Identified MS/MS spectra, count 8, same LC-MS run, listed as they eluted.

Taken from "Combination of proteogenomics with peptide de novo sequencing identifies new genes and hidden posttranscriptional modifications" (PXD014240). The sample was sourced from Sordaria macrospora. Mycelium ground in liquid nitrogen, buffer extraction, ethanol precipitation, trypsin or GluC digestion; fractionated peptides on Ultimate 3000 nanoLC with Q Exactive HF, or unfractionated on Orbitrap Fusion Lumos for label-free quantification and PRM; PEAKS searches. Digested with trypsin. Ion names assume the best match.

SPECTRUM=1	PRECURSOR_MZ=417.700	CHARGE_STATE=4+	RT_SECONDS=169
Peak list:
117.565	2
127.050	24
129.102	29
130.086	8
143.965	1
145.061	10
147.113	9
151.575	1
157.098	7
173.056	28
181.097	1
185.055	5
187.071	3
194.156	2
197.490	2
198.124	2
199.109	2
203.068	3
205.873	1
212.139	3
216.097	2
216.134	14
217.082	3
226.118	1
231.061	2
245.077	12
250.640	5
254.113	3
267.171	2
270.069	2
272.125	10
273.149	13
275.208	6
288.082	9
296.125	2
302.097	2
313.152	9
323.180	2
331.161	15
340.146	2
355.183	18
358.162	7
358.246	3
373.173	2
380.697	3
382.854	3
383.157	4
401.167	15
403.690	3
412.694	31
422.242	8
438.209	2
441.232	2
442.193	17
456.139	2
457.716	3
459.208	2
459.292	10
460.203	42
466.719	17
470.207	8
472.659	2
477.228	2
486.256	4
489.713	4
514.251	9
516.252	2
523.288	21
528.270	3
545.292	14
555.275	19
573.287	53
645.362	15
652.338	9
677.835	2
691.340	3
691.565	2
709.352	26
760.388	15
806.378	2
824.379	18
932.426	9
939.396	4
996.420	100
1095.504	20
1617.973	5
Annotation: y_1 +K (147.113) | y_2 +K (275.208) | y_3 +M(+15.99) (422.242) | y_4 +T (523.288) | y_5 +E (652.338) | y_6 +G (709.352) | y_6 2+ (355.183) | y_7 +D (824.379) | y_7 2+ (412.694) | y_8 +D (939.396) | y_8 2+ (470.207) | y_9 +G (996.420) | y_10 +V (1095.504) | b_2 +SK (216.134) | b_3 +D (331.161) | b_4 +E (460.203) | b_5 +I (573.287) | y_1-H2O (129.102) | y_1-NH3 (130.086) | y_3-CH4SO (358.246) | y_4-CH4SO (459.292) | y_6-H2O (691.340) | y_6-CH4SO 2+ (323.180) | y_7-CH4SO (760.388) | y_7-H2O (806.378) | y_7-CH4SO 2+ (380.697) | y_7-H2O 2+ (403.690) | y_8-CH4SO 2+ (438.209) | y_9-CH4SO (932.426) | y_9-H2O 2+ (489.713) | b_2-H2O (198.124) | b_2-NH3 (199.109) | b_3-H2O (313.152) | b_4-H2O (442.193) | b_5-H2O (555.275) | a_5 (545.292) | int(GD-CO) (145.061) | int(VG) (157.098) | int(GD) (173.056) | int(GE) (187.071) | int(DD-CO) (203.068) | int(DE-CO) (217.082) | int(DD) (231.061) | int(DE) (245.077) | int(VGD) (272.125) | int(GDD) (288.082) | int(DGE) (302.097) | int(DEI) (358.162) | int(KDE) (373.173) | int(KDEI) (486.256)
Possible peptides:
- SKDEIVGDDGETM(+15.99)KK: very high

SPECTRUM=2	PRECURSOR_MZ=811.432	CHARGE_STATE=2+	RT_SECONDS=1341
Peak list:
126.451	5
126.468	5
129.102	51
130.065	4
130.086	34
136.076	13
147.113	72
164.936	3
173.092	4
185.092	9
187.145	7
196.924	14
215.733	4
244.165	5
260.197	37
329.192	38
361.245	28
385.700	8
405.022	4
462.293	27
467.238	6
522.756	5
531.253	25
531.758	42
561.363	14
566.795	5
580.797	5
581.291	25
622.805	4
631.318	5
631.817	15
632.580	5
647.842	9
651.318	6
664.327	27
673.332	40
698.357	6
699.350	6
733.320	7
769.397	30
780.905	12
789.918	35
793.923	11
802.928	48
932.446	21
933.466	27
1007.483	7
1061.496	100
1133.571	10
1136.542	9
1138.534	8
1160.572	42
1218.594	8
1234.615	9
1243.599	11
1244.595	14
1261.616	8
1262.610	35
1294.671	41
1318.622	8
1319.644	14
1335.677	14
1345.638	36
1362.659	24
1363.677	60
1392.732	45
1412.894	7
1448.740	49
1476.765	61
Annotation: y_1 +K (147.113) | y_2 +I (260.197) | y_3 +T (361.245) | y_4 +T (462.293) | y_5 +V (561.363) | b_2 +TA (173.092) | b_3 +R (329.192) | b_7 (698.357) | b_8 +A (769.397) | b_9 +Y (932.446) | b_10 +E (1061.496) | b_10 2+ (531.253) | b_11 +V (1160.572) | b_11 2+ (580.797) | b_12 +T (1261.616) | b_12 2+ (631.318) | b_13 +T (1362.659) | y_1-H2O (129.102) | y_1-NH3 (130.086) | b_12-H2O (1243.599) | b_12-NH3 (1244.595) | b_12-NH3 2+ (622.805) | b_13-NH3 (1345.638) | b_13-NH3 2+ (673.332) | prec-NH3 2+ (802.928) | imm. Y (136.076)
Possible peptides:
- TARPGSQAYEVTTIK: very high

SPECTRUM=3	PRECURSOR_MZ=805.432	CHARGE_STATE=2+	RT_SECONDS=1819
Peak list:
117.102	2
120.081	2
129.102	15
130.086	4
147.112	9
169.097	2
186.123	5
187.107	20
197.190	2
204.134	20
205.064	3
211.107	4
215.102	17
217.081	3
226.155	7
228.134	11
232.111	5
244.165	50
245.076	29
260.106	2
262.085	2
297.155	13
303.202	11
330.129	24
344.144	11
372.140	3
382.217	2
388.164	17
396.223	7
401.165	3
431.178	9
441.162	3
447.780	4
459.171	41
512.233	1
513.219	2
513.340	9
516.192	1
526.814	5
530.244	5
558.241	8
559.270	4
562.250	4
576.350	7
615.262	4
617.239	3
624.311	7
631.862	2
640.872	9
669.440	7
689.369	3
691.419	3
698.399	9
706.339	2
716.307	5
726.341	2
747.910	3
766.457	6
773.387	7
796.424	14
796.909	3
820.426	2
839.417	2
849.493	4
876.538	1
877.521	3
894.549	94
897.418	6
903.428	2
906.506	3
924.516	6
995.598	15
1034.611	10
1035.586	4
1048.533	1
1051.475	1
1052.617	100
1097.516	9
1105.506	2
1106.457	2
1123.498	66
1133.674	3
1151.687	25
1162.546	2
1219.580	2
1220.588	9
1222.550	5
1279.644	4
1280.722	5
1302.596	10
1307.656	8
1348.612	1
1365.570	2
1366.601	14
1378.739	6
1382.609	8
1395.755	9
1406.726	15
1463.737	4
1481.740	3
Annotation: y_1 +K (147.112) | y_2 +G (204.134) | y_3 +V (303.202) | y_5 +PI (513.340) | y_6 +R (669.440) | y_8 +PQ (894.549) | y_8 2+ (447.780) | y_9 +T (995.598) | y_10 +G (1052.617) | y_10 2+ (526.814) | y_11 +V (1151.687) | y_11 2+ (576.350) | y_12 +E (1280.722) | y_12 2+ (640.872) | y_13 +D (1395.755) | y_14 2+ +V (747.910) | b_2 +DV (215.102) | b_3 +D (330.129) | b_4 +E (459.171) | b_5 +V (558.241) | b_6 +G (615.262) | b_7 +T (716.307) | b_10 +PQR (1097.516) | b_12 +PI (1307.656) | b_13 +V (1406.726) | b_14 +G (1463.737) | y_1-H2O (129.102) | y_1-NH3 (130.086) | y_2-H2O (186.123) | y_8-NH3 (877.521) | y_10-H2O (1034.611) | y_10-NH3 (1035.586) | y_11-H2O (1133.674) | y_12-H2O 2+ (631.862) | y_13-NH3 (1378.739) | b_4-H2O (441.162) | a_2 (187.107) | a_4 (431.178) | a_5 (530.244) | prec-H2O 2+ (796.424) | prec-NH3 2+ (796.909) | int(DE-CO) (217.081) | int(DE) (245.076) | int(VDE) (344.144) | int(PQR) (382.217) | int(DEVG) (401.165) | int(PQRPIV) (691.419)
Possible peptides:
- DVDEVGTPQRPIVGK: very high
Likely also present: M(+15.99)GGKGDEVLFAEDPK, 2+, precursor 804.88. Ions: b_2 (205.064) | y_2 (244.165) | b_3 (262.085) | y_5 (559.270) | y_6 (706.339) | b_9 (903.428) | y_11 (1219.580)

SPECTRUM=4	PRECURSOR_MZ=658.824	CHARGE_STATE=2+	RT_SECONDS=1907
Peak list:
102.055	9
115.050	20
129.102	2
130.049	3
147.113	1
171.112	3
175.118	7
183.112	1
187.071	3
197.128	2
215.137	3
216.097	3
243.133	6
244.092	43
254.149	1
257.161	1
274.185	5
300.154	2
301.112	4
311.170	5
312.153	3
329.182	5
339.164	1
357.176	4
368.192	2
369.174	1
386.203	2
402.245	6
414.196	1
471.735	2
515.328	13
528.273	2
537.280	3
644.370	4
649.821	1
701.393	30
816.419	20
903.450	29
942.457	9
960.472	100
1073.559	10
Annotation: y_1 +R (175.118) | y_2 +V (274.185) | y_3 +Q (402.245) | y_4 +L (515.328) | y_5 +E (644.370) | y_6 +G (701.393) | y_7 +D (816.419) | y_8 +S (903.450) | y_9 +G (960.472) | y_10 +L (1073.559) | y_10 2+ (537.280) | b_2 +GG (115.050) | b_3 +E (244.092) | b_4 +L (357.176) | b_5 +G (414.196) | y_2-NH3 (257.161) | y_9-H2O (942.457) | y_9-H2O 2+ (471.735) | y_10-H2O 2+ (528.273) | b_4-H2O (339.164) | a_3 (216.097) | a_4 (329.182) | a_5 (386.203) | prec-H2O 2+ (649.821) | int(LG) (171.112) | int(GE) (187.071) | int(EL-CO) (215.137) | int(EL) (243.133) | int(GEL) (300.154) | imm. E (102.055)
Possible peptides:
- GGELGSDGELQVR: very high

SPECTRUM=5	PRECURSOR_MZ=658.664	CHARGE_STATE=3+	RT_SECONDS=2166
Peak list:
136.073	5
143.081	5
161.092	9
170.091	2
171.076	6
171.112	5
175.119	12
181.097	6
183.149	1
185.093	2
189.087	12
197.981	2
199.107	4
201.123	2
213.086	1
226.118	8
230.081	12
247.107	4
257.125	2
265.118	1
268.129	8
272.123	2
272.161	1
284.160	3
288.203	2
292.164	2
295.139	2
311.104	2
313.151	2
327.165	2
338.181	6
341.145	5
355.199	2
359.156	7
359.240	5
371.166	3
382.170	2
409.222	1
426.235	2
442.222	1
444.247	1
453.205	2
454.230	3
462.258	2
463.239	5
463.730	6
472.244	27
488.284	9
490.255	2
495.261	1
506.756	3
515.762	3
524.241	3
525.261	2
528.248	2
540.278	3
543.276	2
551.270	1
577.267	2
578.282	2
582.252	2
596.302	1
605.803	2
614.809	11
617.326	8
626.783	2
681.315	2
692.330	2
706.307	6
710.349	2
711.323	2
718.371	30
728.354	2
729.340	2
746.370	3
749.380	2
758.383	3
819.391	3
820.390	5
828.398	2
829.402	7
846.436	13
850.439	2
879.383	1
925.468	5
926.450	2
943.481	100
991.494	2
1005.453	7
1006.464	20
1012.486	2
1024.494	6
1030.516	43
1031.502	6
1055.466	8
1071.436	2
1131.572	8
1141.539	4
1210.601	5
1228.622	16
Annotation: y_1 +R (175.119) | y_2 +I (288.203) | y_3 +A (359.240) | y_4 +E (488.284) | y_5 +E (617.326) | y_6 +T (718.371) | y_7 +Q (846.436) | y_8 +P (943.481) | y_8 2+ (472.244) | y_9 +S (1030.516) | y_9 2+ (515.762) | y_10 +T (1131.572) | y_11 +P (1228.622) | y_11 2+ (614.809) | b_2 +TS (189.087) | b_5 +TSI (490.255) | b_8 +AAN (746.370) | b_11 +PTS (1031.502) | y_7-NH3 (829.402) | y_8-H2O (925.468) | y_8-H2O 2+ (463.239) | y_8-NH3 2+ (463.730) | y_9-H2O 2+ (506.756) | y_11-H2O (1210.601) | y_11-H2O 2+ (605.803) | b_2-H2O (171.076) | b_3-H2O (272.123) | b_4-H2O (359.156) | b_6-H2O (543.276) | b_8-H2O (728.354) | b_8-NH3 (729.340) | b_10-H2O (926.450) | a_2 (161.092) | a_5 (462.258) | int(AA) (143.081) | int(PT-CO) (171.112) | int(PT-H2O) (181.097) | int(SP) (185.093) | int(PT) (199.107) | int(SI) (201.123) | int(PQ) (226.118) | int(AAN) (257.125) | int(SIA) (272.161) | int(NPT-H2O) (295.139) | int(NPT) (313.151) | int(PQT) (327.165)
Possible peptides:
- TSTSIAANPTSPQTEEAIR: very high

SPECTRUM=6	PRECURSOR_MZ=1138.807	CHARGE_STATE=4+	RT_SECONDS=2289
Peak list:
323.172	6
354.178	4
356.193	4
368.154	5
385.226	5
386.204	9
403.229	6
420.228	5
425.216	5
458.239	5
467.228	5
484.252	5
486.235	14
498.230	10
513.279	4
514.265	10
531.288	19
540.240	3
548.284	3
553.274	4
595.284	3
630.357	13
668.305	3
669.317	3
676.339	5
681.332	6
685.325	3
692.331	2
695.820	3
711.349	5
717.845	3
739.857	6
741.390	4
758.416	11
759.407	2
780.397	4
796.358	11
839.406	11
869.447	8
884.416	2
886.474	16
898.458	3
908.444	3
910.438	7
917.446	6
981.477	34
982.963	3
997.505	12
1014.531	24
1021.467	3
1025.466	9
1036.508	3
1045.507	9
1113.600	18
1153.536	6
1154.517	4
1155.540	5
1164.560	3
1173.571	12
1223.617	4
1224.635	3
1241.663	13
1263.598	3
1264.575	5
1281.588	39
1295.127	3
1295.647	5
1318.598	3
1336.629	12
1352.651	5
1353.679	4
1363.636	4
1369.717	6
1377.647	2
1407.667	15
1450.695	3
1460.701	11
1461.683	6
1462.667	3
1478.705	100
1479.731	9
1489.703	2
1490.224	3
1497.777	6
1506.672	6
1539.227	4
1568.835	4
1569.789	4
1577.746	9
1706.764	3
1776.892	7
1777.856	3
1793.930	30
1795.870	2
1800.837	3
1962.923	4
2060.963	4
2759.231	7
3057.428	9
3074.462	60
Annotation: y_3 +QQK (403.229) | y_4 +Q (531.288) | y_5 +V (630.357) | y_6 +Q (758.416) | y_7 +Q (886.474) | y_8 +Q (1014.531) | y_9 +V (1113.600) | y_10 +Q (1241.663) | y_11 +Q (1369.717) | y_12 +Q (1497.777) | y_15 +PQA (1793.930) | y_22 2+ (1295.127) | b_5 (498.230) | b_6 +P (595.284) | b_7 +P (692.331) | b_9 +PQ (917.446) | b_10 +Q (1045.507) | b_11 +Q (1173.571) | b_12 +Y (1336.629) | b_13 +A (1407.667) | b_14 +A (1478.705) | b_14 2+ (739.857) | b_19 (2060.963) | y_3-NH3 (386.204) | y_4-H2O (513.279) | y_4-NH3 (514.265) | y_6-NH3 (741.390) | y_7-NH3 (869.447) | y_8-NH3 (997.505) | y_10-NH3 (1224.635) | y_15-NH3 (1776.892) | b_11-H2O (1155.540) | b_13-NH3 2+ (695.820) | b_14-H2O (1460.701) | b_14-NH3 (1461.683) | int(PPQ) (323.172) | int(PQQ) (354.178) | int(QQV) (356.193) | int(QPQA) (425.216) | int(QQQV) (484.252) | int(PPQY) (486.235) | int(PQQGE) (540.240) | int(PPPQQ) (548.284) | int(PQAQQ) (553.274) | int(PQQGEQ) (668.305) | int(PPPQQQ) (676.339) | int(PQAQQQ) (681.332) | int(PPQYPQ) (711.349)
Possible peptides:
- TSAHTPPPQQQYAAPPQYPQQGEQQPQAQQQVQQQVQQQK: very high

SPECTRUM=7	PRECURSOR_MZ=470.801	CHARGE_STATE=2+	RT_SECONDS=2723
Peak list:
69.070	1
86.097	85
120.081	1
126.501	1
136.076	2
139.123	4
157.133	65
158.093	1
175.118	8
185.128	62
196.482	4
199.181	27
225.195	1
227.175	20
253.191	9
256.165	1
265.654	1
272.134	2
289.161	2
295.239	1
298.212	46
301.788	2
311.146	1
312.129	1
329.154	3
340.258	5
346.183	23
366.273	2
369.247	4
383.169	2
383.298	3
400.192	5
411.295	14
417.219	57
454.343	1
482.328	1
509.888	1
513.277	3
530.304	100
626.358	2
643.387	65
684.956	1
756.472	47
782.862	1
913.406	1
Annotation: y_1 +R (175.118) | y_2 +N (289.161) | y_3 +G (346.183) | y_4 +A (417.219) | y_5 +L (530.304) | y_5 2+ (265.654) | y_6 +L (643.387) | y_7 +I (756.472) | b_2 +AI (185.128) | b_3 +I (298.212) | b_4 +L (411.295) | y_1-NH3 (158.093) | y_2-NH3 (272.134) | y_3-NH3 (329.154) | y_4-NH3 (400.192) | y_5-NH3 (513.277) | y_6-NH3 (626.358) | a_2 (157.133) | a_4 (383.298) | int(II-CO) (199.181) | int(II) (227.175) | int(IIL) (340.258) | imm. L/I (86.097)
Possible peptides:
- AIILLAGNR: very high

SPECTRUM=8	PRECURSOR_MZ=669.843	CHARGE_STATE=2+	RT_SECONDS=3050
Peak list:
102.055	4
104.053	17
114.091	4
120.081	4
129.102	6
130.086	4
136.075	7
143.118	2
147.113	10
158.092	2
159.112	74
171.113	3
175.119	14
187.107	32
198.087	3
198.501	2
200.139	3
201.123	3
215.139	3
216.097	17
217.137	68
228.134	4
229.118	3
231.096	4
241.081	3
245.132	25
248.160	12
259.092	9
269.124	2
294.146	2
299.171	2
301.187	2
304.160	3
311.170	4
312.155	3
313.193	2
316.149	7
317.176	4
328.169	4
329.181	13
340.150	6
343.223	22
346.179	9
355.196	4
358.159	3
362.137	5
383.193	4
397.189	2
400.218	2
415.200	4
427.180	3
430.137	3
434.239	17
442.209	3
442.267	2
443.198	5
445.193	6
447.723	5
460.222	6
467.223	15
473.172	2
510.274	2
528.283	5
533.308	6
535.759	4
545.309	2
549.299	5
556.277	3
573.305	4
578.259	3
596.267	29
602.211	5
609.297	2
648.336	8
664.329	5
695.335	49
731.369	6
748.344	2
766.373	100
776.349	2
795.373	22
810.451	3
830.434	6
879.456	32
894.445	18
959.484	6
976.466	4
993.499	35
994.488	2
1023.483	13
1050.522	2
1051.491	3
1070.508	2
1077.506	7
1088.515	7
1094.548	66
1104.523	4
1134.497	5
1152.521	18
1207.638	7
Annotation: y_1 +R (175.119) | y_2 +E (304.160) | y_3 +Y (467.223) | y_4 +E (596.267) | y_5 +V (695.335) | y_6 +A (766.373) | y_7 +L (879.456) | y_8 +N (993.499) | y_9 +T (1094.548) | y_10 +L (1207.638) | b_2 +ML (245.132) | b_3 +T (346.179) | b_4 +N (460.222) | b_5 +L (573.305) | y_1-NH3 (158.092) | y_4-H2O (578.259) | y_8-NH3 (976.466) | b_3-H2O (328.169) | b_4-H2O (442.209) | b_4-NH3 (443.198) | b_5-NH3 (556.277) | a_2 (217.137) | a_5 (545.309) | int(AV-CO) (143.118) | int(AV) (171.113) | int(TN-H2O) (198.087) | int(NL-CO) (200.139) | int(VE-CO) (201.123) | int(LT) (215.139) | int(TN) (216.097) | int(NL) (228.134) | int(VE) (229.118) | int(NLA) (299.171) | int(LTN-H2O) (311.170) | int(LTN) (329.181) | int(TNLA) (400.218) | int(LTNL) (442.267) | imm. E (102.055) | imm. M (104.053) | imm. Y (136.075)
Possible peptides:
- MLTNLAVEYER: very high